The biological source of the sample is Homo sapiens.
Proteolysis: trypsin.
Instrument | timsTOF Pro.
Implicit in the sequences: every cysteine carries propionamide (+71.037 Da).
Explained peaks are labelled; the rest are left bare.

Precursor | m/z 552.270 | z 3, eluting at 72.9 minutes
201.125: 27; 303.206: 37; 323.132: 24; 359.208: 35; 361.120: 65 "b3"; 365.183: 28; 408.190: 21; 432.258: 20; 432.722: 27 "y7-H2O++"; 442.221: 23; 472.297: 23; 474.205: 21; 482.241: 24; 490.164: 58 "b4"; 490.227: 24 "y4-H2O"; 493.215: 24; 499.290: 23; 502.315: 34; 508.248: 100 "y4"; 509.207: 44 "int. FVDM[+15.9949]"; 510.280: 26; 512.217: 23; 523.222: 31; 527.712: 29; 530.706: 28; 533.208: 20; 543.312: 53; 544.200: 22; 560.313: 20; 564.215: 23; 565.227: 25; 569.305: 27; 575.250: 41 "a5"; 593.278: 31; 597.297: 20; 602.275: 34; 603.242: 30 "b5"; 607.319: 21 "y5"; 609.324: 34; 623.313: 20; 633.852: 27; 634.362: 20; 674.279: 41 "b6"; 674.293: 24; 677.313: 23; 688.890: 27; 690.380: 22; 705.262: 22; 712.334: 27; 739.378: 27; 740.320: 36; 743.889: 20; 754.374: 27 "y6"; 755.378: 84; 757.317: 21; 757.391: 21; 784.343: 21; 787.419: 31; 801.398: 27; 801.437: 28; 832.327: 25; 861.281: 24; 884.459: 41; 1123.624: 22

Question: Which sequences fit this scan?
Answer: CGEEIAVQFVDM[+15.9949]VK
Confidence: 99%